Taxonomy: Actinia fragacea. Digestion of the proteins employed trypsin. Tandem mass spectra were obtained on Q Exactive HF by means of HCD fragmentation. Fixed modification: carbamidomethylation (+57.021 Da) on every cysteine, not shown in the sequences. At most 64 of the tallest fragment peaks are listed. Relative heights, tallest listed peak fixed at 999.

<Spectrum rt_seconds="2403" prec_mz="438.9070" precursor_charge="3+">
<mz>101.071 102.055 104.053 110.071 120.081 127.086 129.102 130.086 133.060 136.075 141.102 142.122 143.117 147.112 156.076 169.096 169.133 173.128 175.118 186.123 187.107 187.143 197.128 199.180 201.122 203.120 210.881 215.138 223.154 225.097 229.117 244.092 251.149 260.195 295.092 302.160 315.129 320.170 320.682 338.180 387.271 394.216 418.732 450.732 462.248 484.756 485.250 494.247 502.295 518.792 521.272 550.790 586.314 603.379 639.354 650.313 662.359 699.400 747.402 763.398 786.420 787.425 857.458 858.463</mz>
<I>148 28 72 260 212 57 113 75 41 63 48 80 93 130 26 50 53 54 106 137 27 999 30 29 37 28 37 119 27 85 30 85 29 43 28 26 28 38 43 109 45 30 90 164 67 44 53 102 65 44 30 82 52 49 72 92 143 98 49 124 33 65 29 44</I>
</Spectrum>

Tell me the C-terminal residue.
K = lysine.

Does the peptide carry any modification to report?
Yes (oxidation on M9).

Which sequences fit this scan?
TILSHIENM[Oxidation]IK
Estimated probability: 0.99

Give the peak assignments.
187.14 a2; 110.07 H immonium; 450.73 y7++; 147.11 y1; 763.40 y6; 215.14 b2; 129.10 y1-H2O; 338.18 internal LSH; 494.25 y8++; 699.40 y6-CH4SO; 650.31 y5; 418.73 y7-CH4SO++; 244.09 internal EN; 225.10 internal SH; 550.79 y9++; 130.09 y1-NH3; 104.05 M immonium; 462.25 y8-CH4SO++; 173.13 internal LS-CO; 586.31 y5-CH4SO; 518.79 y9-CH4SO++; 260.20 y2; 320.17 internal LSH-H2O; 201.12 internal LS; 521.27 y4; 197.13 b2-H2O; 251.15 internal HI; 102.06 E immonium; 223.15 internal HI-CO

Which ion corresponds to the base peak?
Ion: a2. m/z: 187.143. Corresponds to the first 2 residues (TI), charge 1+, minus CO.

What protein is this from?
Large ribosomal subunit protein uL6 (LOC116300284, A0A6P8IC26, Actinia tenebrosa), residues 70 to 80.

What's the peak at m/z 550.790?
m/z 550.790 is due to y9++, that is, the last 9 residues (LSHIENMIK), charge 2+.

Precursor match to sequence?
Computed m/z 438.9077, giving -1.6 ppm error.